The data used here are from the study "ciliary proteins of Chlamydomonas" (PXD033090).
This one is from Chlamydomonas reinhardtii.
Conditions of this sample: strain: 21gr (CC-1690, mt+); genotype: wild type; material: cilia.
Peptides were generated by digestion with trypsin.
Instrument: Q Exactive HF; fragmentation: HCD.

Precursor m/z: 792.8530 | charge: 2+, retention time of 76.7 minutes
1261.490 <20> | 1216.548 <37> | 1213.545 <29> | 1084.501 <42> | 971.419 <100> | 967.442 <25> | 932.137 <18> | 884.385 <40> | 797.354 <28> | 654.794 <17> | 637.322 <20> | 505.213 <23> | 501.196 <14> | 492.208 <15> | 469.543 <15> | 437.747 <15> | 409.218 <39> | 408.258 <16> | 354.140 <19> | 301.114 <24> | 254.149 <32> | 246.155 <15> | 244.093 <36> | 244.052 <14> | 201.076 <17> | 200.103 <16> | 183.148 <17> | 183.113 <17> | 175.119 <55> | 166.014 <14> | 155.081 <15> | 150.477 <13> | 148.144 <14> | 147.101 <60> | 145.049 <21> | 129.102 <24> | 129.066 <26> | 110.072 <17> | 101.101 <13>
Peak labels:
175.119	y1 +R
246.155	y2 +A
409.218	y3 +Y
637.322	y5 +LD
797.354	y6 +C(+57.02)
884.385	y7 +S
971.419	y8 +S
1084.501	y9 +L
1213.545	y10 +E
129.066	b2 +AG
200.103	b3 +A
501.196	b6 +GDE
354.140	b5-H2O
244.093	internal AGD
301.114	internal GAGD
Proposed sequence: AGAGDELSSC(+57.02)LDYAR (firm)
Modified residues: carbamidomethylation on C10
Calculated mass: 1583.6886 Da
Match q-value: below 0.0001